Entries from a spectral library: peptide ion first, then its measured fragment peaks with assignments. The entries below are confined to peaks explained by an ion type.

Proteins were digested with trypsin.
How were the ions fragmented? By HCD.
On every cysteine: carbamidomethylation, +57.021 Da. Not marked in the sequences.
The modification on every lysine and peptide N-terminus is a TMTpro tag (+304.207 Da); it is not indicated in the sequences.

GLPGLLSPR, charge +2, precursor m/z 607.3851
112.09  0.178 <Imm-R-NH3>
158.09  0.200 <y1-NH3>
175.12  0.663 <y1>
255.15  1.000 <y2-NH3>
268.17  0.382 <internal LPG>
272.17  0.452 <y2>
305.21  0.972 <cleaved tag>
342.18  0.262 <y3-NH3>
359.20  0.208 <y3>
362.24  0.536 <b1>
447.32  0.263 <a2>
468.28  0.373 <internal PGLLS>
475.32  0.887 <b2>
629.39  0.735 <b4>
714.49  0.199 <a5>
722.42  0.177 <y7-NH3>
739.45  0.864 <y7>
742.48  0.847 <b5>
855.56  0.197 <b6>
Confidence: confident

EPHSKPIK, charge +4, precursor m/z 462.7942
110.07  0.973 <Imm-H>
207.12  0.140 <internal PH-CO>
225.10  0.038 <internal HS>
235.12  0.310 <internal PH>
305.21  0.622 <cleaved tag>
322.15  0.049 <internal PHS>
331.23  0.039 <y3(2+)>
334.69  0.247 <b3(2+)>
369.20  0.075 <b4-H2O(2+)>
378.20  0.112 <b4(2+)>
406.26  0.172 <a1>
434.26  1.000 <b1>
451.32  0.764 <y1>
502.33  0.052 <internal SK-H2O>
520.34  0.138 <internal SK>
531.31  0.331 <b2>
547.38  0.101 <y4(2+)>
564.41  0.131 <y2>
590.90  0.188 <y5(2+)>
594.36  0.053 <b5(2+)>
661.46  0.619 <y3>
668.37  0.063 <b3>
Confidence: confident

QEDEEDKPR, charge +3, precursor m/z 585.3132
102.06  0.190 <Imm-E>
112.09  0.168 <Imm-R-NH3>
158.09  0.168 <y1-NH3>
175.12  0.794 <y1>
255.15  0.492 <y2-NH3>
272.17  0.704 <y2>
305.21  0.511 <cleaved tag>
352.74  1.000 <y3(2+)>
410.25  0.218 <y4(2+)>
433.27  0.662 <b1>
474.78  0.179 <y5(2+)>
539.30  0.601 <y6(2+)>
562.32  0.227 <b2>
677.34  0.686 <b3>
704.47  0.394 <y3>
741.88  0.224 <b7(2+)>
806.38  0.231 <b4>
1050.46  0.544 <b6>
1192.62  0.170 <y7>
1321.66  0.245 <y8>
Confidence: confident

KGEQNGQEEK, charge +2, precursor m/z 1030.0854
305.21  0.592 <cleaved tag>
451.32  1.000 <y1>
580.36  0.461 <y2>
675.88  0.084 <b7(2+)>
709.41  0.332 <y3>
709.52  0.168 <a1>
737.52  0.931 <b1>
740.41  0.087 <b8(2+)>
794.54  0.148 <b2>
804.93  0.133 <b9(2+)>
837.46  0.089 <y4>
894.49  0.372 <y5>
895.59  0.109 <a3>
923.58  0.417 <b3>
1008.53  0.258 <y6>
1021.08  0.373 <precursor-H2O(2+)>
1021.58  0.720 <precursor-NH3(2+)>
1051.64  0.286 <b4>
1119.56  0.112 <y7-NH3>
1136.59  0.191 <y7>
1165.68  0.382 <b5>
1222.71  0.155 <b6>
1305.63  0.078 <y9-NH3>
1322.65  0.548 <y9>
1350.76  0.253 <b7>
1479.81  0.264 <b8>
1580.85  0.085 <a9>
1608.85  0.331 <b9>
Confidence: confident

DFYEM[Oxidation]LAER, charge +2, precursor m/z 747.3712
102.06  0.035 <Imm-E>
112.09  0.046 <Imm-R-NH3>
120.08  0.051 <Imm-F>
136.08  0.112 <Imm-Y>
158.09  0.066 <y1-NH3>
175.12  0.429 <y1>
304.16  0.034 <y2>
305.21  0.105 <cleaved tag>
358.17  0.031 <y3-NH3>
420.24  0.131 <b1>
488.28  0.050 <y4>
539.32  0.056 <a2>
567.31  0.091 <b2>
571.32  0.140 <y5-CH4SO>
702.38  0.050 <a3>
715.37  1.000 <precursor-CH4SO(2+)>
730.37  0.113 <b3>
859.42  0.137 <b4>
942.45  0.094 <b5-CH4SO>
1006.45  0.039 <b5>
1010.50  0.292 <y8-CH4SO>
1301.60  0.037 <b8-H2O>
Confidence: confident